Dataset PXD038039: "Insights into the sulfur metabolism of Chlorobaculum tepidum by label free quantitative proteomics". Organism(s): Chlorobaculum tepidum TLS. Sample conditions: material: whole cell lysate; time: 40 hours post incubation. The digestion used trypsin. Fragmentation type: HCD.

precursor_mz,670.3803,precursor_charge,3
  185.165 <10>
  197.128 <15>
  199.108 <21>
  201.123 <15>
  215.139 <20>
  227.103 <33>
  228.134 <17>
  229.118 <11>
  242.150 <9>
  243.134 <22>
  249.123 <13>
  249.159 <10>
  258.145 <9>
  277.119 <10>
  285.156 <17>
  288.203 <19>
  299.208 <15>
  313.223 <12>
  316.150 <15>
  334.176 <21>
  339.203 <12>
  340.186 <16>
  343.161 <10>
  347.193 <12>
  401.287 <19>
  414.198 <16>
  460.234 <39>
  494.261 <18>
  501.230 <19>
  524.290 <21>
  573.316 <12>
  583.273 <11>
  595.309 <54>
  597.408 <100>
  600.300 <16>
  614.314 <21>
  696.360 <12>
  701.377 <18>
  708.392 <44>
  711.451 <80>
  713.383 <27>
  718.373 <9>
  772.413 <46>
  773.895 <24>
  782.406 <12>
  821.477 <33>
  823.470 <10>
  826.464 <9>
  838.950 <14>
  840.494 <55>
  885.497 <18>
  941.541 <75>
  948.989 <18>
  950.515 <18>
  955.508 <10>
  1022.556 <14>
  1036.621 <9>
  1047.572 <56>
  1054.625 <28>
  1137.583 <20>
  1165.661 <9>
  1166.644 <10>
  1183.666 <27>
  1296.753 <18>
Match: ISDINAVIELTENPVIIR, 99%
Molecular formula: C89H153N23O29
Calculated mass: 2008.1205 Da
Bonds covered: 12 of 17
From protein: Tyrosine--tRNA ligase (tyrS, Q8KEW9)
Location: 373-390
Peak labels: 197.128 (internal PV), 201.123 (b2), 215.139 (internal LT), 228.134 (internal IN), 229.118 (internal DI), 243.134 (internal IE), 285.156 (internal NAV), 288.203 (y2), 299.208 (y5^2), 316.150 (b3), 343.161 (internal DIN), 401.287 (y3), 414.198 (internal DINA), 597.408 (y5), 614.314 (b6), 696.360 (b7-NH3), 711.451 (y6), 713.383 (b7), 823.470 (y7-NH3), 826.464 (b8), 840.494 (y7), 941.541 (y8), 955.508 (b9), 1036.621 (y9-H2O), 1054.625 (y9), 1165.661 (y10-H2O), 1166.644 (y10-NH3), 1183.666 (y10), 1296.753 (y11)